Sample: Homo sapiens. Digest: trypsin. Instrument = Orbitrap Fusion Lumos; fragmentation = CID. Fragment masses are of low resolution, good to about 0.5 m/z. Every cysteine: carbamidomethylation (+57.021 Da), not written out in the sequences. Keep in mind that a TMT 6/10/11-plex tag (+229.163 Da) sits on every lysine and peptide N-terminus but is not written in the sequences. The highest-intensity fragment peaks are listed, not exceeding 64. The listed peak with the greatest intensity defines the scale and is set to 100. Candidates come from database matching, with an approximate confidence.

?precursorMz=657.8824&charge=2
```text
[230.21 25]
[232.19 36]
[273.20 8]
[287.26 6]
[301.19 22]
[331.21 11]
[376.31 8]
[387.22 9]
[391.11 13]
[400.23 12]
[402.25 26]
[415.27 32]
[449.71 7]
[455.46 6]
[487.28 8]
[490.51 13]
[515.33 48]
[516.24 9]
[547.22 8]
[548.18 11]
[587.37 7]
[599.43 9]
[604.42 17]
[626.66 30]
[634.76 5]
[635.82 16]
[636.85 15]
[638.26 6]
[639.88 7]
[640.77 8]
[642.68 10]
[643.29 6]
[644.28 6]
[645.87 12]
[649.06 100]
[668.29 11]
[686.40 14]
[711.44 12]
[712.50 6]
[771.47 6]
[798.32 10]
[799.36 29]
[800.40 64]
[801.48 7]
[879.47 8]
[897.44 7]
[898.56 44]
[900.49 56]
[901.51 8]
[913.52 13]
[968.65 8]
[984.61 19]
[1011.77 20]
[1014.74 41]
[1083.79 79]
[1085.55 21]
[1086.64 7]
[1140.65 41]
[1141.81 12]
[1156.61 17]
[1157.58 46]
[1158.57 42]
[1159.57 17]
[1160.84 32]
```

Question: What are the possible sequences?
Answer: ANPSSLVLER
Certainty: secure, 99%

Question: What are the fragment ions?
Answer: a1 273.20, y2-NH3 287.26, b1 301.19, a2 387.22, y3-NH3 400.23, y7++ 402.25, b2 415.27, b4 599.43, prec-H2O++ 649.06, b5-H2O 668.29, b5 686.40, a6 771.47, b6 799.36, b7 898.56, y8 900.49, y8 13C 901.51, y9 1014.74, b9 1140.65, b9 13C 1141.81

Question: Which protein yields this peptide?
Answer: Transmembrane channel-like protein 5 (TMC5, Q6UXY8), residues 964 to 973.